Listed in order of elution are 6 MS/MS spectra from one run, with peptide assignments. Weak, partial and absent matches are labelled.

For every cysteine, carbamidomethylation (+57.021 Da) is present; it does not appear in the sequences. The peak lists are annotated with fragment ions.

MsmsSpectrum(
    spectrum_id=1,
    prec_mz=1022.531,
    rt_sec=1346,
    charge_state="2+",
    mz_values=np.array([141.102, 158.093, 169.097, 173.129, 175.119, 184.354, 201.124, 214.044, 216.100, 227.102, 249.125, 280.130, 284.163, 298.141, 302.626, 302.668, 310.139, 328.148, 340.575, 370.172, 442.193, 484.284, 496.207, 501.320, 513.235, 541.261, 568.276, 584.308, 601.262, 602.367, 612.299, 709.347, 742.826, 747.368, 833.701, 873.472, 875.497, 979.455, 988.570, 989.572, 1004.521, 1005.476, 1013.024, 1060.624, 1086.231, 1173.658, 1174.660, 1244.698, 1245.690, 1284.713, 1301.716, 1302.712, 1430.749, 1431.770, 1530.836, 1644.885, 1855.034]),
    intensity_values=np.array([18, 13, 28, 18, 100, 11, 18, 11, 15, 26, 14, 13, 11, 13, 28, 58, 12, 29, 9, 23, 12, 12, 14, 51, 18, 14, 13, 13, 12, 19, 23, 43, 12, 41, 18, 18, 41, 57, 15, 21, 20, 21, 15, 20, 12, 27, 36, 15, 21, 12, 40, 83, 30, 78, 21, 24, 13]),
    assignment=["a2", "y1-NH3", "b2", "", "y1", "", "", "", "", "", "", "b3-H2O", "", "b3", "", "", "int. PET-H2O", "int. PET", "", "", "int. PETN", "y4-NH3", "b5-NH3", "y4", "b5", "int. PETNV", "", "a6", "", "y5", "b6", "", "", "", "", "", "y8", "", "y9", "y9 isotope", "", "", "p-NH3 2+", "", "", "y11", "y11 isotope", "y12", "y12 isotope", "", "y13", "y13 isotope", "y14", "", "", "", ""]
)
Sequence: APETNVEGANAITTATPTKR via the M+2 peak
Posterior probability: 99%
Also possible: none in contention
Share of listed intensity explained: 52%
Precursor neutral mass: 2043.047 Da (M+2 peak)

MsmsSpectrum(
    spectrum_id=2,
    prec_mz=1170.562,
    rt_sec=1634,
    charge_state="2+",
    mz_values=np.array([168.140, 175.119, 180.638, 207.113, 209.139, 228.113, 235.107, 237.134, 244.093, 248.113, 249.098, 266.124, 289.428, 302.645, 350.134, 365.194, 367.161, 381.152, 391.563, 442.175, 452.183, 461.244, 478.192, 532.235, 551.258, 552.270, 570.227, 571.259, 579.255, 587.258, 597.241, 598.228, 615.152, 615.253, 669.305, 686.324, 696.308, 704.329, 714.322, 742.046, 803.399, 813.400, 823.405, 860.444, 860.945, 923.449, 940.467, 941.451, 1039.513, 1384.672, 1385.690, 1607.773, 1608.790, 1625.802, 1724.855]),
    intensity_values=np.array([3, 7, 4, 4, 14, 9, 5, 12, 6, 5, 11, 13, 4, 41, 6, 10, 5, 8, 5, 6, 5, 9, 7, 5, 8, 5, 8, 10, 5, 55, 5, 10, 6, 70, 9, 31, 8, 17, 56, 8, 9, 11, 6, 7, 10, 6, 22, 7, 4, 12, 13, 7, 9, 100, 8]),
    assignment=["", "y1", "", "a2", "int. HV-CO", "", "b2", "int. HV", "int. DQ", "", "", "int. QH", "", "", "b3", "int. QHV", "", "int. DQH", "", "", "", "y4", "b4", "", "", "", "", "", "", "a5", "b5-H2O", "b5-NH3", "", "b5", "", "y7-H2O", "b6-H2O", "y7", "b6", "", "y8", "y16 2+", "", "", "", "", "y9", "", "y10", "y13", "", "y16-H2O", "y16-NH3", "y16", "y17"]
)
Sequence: YADQHVPGSPFTVHVGGEASQR via the M+1 peak
Posterior probability: 99%
Also possible: none in contention
Share of listed intensity explained: 72%
Precursor neutral mass: 2339.109 Da (M+1 peak)

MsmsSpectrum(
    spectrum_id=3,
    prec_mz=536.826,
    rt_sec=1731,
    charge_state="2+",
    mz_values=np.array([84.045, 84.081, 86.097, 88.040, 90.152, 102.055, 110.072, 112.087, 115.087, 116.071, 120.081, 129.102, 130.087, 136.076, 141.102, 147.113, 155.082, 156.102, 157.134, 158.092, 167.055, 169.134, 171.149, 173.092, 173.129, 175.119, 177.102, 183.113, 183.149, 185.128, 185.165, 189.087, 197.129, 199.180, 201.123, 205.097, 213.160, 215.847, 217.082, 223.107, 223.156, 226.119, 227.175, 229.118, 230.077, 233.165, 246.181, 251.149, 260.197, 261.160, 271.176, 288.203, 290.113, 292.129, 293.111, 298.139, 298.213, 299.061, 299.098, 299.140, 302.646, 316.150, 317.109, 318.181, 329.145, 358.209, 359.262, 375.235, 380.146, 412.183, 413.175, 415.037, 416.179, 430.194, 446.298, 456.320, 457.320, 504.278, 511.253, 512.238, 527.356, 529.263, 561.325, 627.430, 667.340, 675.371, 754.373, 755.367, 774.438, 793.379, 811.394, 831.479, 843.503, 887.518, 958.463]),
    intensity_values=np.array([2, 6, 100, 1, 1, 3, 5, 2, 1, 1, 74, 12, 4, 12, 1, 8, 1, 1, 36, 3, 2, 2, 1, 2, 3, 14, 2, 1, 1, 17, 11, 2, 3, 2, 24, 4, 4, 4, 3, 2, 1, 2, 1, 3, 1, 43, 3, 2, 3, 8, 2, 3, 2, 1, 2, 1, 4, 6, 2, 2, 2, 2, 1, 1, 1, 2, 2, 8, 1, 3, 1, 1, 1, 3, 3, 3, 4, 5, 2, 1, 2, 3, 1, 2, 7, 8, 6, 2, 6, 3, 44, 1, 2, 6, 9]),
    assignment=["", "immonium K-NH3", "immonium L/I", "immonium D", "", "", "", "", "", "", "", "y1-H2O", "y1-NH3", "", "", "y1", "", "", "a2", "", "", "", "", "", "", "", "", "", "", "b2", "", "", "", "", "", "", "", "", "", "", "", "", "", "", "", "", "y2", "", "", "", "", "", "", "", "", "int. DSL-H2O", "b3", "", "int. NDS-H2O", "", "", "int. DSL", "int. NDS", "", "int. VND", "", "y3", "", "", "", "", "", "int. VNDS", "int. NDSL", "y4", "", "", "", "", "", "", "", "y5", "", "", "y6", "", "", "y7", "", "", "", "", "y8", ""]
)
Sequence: AILVNDSLVK via the M+1 peak
Posterior probability: 95%
Also possible: none in contention
Share of listed intensity explained: 37%
Precursor neutral mass: 1071.637 Da (M+1 peak)

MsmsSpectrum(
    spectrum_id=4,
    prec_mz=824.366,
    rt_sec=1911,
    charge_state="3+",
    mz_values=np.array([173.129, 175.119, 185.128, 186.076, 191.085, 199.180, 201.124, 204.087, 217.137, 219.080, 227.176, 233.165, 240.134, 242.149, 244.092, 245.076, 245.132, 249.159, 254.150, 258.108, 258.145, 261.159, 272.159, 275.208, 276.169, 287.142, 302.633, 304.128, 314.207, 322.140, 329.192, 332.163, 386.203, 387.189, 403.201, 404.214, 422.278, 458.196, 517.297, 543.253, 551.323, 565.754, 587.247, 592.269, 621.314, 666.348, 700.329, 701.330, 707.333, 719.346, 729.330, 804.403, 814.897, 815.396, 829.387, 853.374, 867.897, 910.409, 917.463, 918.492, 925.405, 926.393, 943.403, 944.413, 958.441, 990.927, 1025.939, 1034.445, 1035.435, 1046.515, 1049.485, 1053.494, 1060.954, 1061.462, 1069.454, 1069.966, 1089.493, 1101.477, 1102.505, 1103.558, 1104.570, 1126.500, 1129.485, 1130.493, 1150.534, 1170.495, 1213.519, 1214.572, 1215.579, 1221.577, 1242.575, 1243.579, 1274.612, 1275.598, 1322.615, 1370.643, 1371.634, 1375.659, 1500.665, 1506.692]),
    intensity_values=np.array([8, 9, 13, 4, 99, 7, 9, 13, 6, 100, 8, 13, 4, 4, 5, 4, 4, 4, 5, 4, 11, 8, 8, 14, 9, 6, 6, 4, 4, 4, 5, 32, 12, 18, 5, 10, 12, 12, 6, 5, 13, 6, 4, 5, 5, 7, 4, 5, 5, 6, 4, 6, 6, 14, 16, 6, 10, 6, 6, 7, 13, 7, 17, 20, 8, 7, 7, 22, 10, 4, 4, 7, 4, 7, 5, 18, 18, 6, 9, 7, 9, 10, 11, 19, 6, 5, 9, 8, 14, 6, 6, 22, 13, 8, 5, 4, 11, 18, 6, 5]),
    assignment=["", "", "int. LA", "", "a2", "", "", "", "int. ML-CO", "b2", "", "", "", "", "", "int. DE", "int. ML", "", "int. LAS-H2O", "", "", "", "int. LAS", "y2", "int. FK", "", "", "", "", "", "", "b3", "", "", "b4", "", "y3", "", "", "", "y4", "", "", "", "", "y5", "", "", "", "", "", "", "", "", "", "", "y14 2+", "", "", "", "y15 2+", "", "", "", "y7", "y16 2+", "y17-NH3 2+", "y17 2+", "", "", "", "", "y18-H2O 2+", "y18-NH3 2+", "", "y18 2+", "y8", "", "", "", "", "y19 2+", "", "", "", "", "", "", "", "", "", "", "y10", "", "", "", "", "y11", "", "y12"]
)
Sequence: SMLASMDNNMTGKMEYDEFKK via the M+1 peak
Posterior probability: 99%
Also possible: none in contention
Share of listed intensity explained: 47%
Precursor neutral mass: 2470.076 Da (M+1 peak)

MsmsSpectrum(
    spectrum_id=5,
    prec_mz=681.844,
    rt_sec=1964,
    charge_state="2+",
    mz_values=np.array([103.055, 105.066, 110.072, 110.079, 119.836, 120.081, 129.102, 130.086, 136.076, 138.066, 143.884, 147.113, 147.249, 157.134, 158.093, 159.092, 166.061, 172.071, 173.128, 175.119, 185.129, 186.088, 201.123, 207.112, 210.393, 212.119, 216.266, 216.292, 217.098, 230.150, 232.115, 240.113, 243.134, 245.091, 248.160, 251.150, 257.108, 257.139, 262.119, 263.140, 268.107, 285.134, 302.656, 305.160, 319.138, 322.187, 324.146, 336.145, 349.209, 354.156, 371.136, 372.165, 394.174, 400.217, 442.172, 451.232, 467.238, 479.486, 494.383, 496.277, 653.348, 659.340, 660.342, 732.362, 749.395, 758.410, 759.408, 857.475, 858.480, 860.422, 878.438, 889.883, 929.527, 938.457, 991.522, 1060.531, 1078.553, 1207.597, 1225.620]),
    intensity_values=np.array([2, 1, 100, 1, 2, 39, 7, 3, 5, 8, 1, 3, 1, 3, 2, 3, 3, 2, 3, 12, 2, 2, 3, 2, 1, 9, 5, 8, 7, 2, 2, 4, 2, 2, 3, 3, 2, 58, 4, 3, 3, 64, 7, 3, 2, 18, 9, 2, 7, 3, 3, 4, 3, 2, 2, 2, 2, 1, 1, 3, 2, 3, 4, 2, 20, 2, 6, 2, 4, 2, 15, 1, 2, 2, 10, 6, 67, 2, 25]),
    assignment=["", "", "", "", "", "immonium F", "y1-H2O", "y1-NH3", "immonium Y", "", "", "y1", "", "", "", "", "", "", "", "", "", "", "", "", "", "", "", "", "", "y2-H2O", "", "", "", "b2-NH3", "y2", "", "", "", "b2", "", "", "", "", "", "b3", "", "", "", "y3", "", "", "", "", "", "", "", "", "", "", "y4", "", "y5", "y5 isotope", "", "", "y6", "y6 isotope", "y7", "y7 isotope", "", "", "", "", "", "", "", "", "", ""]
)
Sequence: FNGN[Deamidated]AVVYFTTK via the M+1 peak
Posterior probability: 80%
Also possible: none in contention
Precursor neutral mass: 1361.673 Da (M+1 peak)

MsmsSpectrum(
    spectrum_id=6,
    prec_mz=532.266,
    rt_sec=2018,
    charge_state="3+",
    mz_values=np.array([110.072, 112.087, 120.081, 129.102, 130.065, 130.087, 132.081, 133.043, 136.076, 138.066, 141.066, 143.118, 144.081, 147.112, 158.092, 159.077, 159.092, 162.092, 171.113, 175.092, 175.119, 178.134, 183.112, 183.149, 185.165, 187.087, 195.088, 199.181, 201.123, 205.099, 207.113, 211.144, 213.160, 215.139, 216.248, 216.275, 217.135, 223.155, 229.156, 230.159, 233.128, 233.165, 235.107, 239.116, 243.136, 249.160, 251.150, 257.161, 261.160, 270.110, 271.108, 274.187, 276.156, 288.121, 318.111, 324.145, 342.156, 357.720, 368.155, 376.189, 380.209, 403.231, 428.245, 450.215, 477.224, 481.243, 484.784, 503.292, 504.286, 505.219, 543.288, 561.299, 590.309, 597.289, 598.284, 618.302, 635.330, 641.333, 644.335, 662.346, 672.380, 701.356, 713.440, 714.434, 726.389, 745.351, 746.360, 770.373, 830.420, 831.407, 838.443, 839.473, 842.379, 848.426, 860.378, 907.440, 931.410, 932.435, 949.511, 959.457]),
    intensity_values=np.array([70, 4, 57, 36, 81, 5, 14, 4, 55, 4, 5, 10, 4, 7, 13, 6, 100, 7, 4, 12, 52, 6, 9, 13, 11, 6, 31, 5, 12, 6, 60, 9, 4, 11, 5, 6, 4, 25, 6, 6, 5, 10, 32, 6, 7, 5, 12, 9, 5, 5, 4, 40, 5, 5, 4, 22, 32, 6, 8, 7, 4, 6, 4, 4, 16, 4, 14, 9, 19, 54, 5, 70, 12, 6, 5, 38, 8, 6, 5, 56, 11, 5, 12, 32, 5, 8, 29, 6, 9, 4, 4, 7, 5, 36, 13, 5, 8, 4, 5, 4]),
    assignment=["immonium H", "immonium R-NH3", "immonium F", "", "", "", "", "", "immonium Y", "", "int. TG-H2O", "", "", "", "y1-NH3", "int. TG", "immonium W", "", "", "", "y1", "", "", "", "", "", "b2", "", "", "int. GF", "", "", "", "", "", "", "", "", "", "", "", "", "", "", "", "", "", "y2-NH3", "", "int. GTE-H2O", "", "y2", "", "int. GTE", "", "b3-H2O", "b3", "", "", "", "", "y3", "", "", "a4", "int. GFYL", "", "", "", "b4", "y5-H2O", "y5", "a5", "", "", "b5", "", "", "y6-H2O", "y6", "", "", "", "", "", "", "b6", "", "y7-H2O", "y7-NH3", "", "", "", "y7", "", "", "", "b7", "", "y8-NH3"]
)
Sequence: HGFYLQWTGTEVR via the M+1 peak
Posterior probability: 99%
Also possible: none in contention
Share of listed intensity explained: 55%
Precursor neutral mass: 1593.776 Da (M+1 peak)

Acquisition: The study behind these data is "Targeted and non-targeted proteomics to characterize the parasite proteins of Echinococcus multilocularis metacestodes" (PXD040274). Taxon: Echinococcus multilocularis. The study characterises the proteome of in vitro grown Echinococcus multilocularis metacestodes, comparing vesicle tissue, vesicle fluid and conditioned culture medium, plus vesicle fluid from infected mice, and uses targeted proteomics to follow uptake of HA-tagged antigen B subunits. Sample details: material: metacestode vesicle tissue; method: nanoLC C18, Q Exactive, data-dependent label-free. The peptides come from proteins digested with trypsin. Fragmentation by HCD.